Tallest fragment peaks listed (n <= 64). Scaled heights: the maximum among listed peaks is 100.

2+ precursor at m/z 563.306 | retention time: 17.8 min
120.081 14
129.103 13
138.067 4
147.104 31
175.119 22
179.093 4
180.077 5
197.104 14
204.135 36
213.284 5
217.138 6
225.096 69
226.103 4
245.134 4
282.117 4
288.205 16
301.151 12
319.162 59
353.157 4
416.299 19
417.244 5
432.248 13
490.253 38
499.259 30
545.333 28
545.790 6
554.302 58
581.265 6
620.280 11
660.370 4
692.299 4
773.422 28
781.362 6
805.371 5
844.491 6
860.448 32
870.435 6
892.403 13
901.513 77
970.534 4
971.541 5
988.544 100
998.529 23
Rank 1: HSGALDEIRK 99%
Mods: none
Formula: C47H80N16O16
Calculated monoisotopic mass: 1124.5938 Da
Matched intensity: 50%
Cleavages seen: 8 of 9
Protein's organism: Brucella abortus
Precursor neutral mass: 1124.597 Da
Order not fixed by the main ion series: I8-R9
Peaks accounted for: 129.103 y1-H2O, 197.104 a2, 225.096 b2, 226.103 b2 isotope, 282.117 b3, 353.157 b4, 416.299 y3, 490.253 b9++, 554.302 prec-H2O++, 581.265 b6, 660.370 y5, 692.299 b7-H2O, 844.491 y7, 901.513 y8, 970.534 y9-H2O, 971.541 y9-H2O isotope, 988.544 y9

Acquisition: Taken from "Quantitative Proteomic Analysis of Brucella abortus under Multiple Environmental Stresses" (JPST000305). Material from Brucella abortus was analysed. Experimental condition: strain: 104-M; material: cells. Digestion protease: trypsin. Spectra were acquired on Q Exactive.